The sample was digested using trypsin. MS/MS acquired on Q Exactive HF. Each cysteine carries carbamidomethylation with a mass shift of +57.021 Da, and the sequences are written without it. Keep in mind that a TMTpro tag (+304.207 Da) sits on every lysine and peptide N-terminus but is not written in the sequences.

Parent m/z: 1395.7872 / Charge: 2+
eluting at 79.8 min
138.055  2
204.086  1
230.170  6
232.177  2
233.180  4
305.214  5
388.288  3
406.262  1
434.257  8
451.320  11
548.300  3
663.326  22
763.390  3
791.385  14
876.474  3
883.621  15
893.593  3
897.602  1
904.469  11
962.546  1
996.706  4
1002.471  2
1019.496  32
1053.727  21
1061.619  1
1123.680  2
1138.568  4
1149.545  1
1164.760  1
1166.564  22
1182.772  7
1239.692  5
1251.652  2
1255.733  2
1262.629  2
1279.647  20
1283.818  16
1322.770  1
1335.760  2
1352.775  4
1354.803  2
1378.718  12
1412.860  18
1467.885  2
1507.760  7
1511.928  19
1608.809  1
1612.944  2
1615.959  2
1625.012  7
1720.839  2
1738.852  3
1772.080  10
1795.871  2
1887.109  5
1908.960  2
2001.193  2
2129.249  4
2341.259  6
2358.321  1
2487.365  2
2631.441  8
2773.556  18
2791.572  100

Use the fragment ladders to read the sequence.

The precursor m/z of 1395.7872 at charge 2+ translates to a neutral mass of 2789.560 Da.

y ions, from the C-terminus, starting at water plus a proton (19.018):
y1 451.320: +432.302 = K(+304.21)
y2 883.621: +432.301 = K(+304.21)
y3 996.706: +113.085 = L/I
y4 1053.727: +57.021 = G
y5 1182.772: +129.045 = E
y6 1283.818: +101.046 = T
y7 1412.860: +129.042 = E
y8 1511.928: +99.068 = V
y9 1625.012: +113.084 = L/I
y10 1772.080: +147.068 = F
y11 1887.109: +115.029 = D
Last y -> MH+ (whole peptide): 903.46 = a stretch that the mass alone does not identify

b ladder as read from the N-terminus, with a proton (1.007) as the base:
b1 434.257: +433.250 = E with the terminal +304.21
b2 548.300: +114.043 = N
b3 663.326: +115.026 = D
b4 791.385: +128.059 = Q
b5 904.469: +113.084 = L/I
b6 1019.496: +115.027 = D
b7 1166.564: +147.068 = F
b8 1279.647: +113.083 = L/I
b9 1378.718: +99.071 = V
b10 1507.760: +129.042 = E
b11 1608.809: +101.049 = T

Assigned peptide ENDQLDFIVETEGLKK, theoretical mass 2789.563 Da. The masses do not tell L from I, so that choice is not read from the ladders.

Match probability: 0.99
Peaks accounted for: 1019.496 (b6) | 663.326 (b3) | 1166.564 (b7) | 1053.727 (y4) | 1279.647 (b8) | 1511.928 (y8) | 1412.860 (y7) | 1283.818 (y6) | 883.621 (y2) | 791.385 (b4) | 1378.718 (b9) | 451.320 (y1) | 904.469 (b5) | 1772.080 (y10) | 434.257 (b1) | 1507.760 (b10) | 1182.772 (y5) | 1625.012 (y9) | 305.214 (cleaved tag) | 1887.109 (y11) | 1138.568 (a7) | 996.706 (y3) | 548.300 (b2) | 876.474 (a5) | 763.390 (a4) | 1002.471 (b6-17) | 1251.652 (a8) | 1262.629 (b8-17) | 1164.760 (y5-18) | 1608.809 (b11) | 406.262 (a1) | 1149.545 (b7-17)